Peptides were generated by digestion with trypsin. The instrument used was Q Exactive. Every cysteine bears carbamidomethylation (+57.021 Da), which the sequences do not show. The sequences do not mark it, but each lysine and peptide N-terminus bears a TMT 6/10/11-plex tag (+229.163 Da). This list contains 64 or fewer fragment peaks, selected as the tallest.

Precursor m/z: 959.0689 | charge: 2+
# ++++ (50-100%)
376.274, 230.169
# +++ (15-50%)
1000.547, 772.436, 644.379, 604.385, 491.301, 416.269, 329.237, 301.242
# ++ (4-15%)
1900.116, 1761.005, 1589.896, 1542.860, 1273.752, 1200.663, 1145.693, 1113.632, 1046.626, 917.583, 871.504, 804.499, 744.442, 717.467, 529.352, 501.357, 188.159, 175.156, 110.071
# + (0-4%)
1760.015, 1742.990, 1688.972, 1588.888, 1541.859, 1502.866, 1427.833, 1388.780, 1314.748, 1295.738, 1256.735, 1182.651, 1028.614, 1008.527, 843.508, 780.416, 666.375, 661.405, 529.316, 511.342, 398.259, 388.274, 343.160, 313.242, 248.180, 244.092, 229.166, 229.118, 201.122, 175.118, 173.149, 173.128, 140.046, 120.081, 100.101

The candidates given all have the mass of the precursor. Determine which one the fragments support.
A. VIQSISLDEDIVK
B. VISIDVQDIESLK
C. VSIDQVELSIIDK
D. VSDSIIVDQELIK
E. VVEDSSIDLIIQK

C, which is VSIDQVELSIIDK. The counts of b and y ions that match are 4 for A, 6 for B, 21 for C, 5 for D and 4 for E.

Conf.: 0.99
Marked peaks:
  173.128 SI-CO internal
  201.122 SI internal
  229.118 ID internal
  230.169 whole tag
  244.092 DQ internal
  301.242 a1
  329.237 b1
  343.160 DQV internal
  376.274 y1
  388.274 a2
  398.259 b2-H2O
  416.269 b2
  491.301 y2
  501.357 a3
  511.342 b3-H2O
  529.352 b3
  604.385 y3
  644.379 b4
  717.467 y4
  744.442 a5
  772.436 b5
  804.499 y5
  843.508 a6
  871.504 b6
  917.583 y6
  1000.547 b7
  1028.614 y7-H2O
  1046.626 y7
  1113.632 b8
  1145.693 y8
  1182.651 b9-H2O
  1200.663 b9
  1256.735 y9-NH3
  1273.752 y9
  1295.738 b10-H2O
  1388.780 y10
  1541.859 b12
  1588.888 y12